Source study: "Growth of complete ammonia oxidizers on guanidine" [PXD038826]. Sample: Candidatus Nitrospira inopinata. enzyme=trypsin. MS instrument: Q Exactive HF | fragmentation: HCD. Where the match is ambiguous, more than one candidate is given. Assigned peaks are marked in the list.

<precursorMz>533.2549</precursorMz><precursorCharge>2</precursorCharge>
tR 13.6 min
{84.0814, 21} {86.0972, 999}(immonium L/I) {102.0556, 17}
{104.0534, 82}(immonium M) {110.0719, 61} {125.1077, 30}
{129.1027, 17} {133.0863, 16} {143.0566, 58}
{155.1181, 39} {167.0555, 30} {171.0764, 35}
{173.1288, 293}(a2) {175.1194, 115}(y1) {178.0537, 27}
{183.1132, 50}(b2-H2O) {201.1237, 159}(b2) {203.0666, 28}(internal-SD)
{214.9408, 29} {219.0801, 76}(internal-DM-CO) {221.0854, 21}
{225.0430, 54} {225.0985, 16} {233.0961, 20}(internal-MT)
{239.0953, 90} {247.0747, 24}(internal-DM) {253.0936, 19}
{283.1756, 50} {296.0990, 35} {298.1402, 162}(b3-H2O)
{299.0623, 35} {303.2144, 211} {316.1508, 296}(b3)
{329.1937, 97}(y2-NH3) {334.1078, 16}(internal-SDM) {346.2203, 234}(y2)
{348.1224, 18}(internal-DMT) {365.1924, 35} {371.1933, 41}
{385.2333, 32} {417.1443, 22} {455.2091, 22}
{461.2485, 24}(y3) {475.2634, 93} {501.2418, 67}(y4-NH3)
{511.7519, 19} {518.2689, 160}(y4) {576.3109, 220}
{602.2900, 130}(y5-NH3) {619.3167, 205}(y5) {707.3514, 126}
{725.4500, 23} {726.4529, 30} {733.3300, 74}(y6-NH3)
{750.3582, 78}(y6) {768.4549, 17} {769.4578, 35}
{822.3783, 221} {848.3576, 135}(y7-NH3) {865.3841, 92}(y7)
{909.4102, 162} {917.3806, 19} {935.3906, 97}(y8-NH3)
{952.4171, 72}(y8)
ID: LSDMTGDK(carb)R (90%)
Calculated mass: 1064.4921 Da
Precursor error: +3.0 ppm
Explained intensity: 65%
Bonds covered: 8 of 8
From protein: Nitrite oxidoreductase, alpha subunit (nxrA, A0A0S4KRS1)
Taxon: Candidatus Nitrospira
Neutral mass: 1064.495 Da